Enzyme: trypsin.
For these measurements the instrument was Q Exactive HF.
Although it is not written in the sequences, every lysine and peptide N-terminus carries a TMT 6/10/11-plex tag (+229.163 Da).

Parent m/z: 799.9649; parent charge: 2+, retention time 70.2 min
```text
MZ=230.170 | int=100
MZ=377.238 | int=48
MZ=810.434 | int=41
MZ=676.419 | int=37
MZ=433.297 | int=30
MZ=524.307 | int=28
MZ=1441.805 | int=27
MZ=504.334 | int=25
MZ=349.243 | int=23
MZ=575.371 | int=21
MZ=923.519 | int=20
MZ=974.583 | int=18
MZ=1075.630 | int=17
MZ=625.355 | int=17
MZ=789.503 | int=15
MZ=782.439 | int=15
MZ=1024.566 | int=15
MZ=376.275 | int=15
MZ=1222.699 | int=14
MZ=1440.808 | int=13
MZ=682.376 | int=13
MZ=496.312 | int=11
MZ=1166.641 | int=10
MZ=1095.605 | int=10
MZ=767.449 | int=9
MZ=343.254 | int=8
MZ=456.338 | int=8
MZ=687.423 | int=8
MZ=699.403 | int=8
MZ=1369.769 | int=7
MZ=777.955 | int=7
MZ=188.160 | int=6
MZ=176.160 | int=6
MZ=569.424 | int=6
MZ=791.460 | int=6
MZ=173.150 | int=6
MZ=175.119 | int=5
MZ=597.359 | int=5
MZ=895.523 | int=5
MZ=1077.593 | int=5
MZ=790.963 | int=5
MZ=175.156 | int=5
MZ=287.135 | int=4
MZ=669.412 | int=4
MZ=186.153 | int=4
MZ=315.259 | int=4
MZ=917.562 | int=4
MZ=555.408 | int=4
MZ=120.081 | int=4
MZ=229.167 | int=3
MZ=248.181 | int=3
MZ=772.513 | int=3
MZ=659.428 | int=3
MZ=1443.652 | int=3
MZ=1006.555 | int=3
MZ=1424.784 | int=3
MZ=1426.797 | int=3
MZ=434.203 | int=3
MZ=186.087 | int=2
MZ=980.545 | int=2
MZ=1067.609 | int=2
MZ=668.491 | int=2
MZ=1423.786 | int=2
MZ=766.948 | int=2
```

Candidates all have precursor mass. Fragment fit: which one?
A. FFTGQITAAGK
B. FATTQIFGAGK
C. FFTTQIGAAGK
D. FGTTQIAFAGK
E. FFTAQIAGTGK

A - FFTGQITAAGK.

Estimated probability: 0.99
Peaks accounted for:
mz,ion
120.081,imm. F
186.087,internal GQ
230.170,tag ion
287.135,internal TGQ
349.243,a1
376.275,y1
377.238,b1
433.297,y2
434.203,internal FTGQ
496.312,a2
504.334,y3
524.307,b2
575.371,y4
597.359,a3
625.355,b3
676.419,y5
682.376,b4
782.439,a5
789.503,y6
790.963,precursor-H2O^2+
791.460,precursor-NH3^2+
810.434,b5
895.523,a6
917.562,y7
923.519,b6
974.583,y8
1006.555,b7-H2O
1024.566,b7
1067.609,a8
1075.630,y9
1077.593,b8-H2O
1095.605,b8
1166.641,b9
1222.699,y10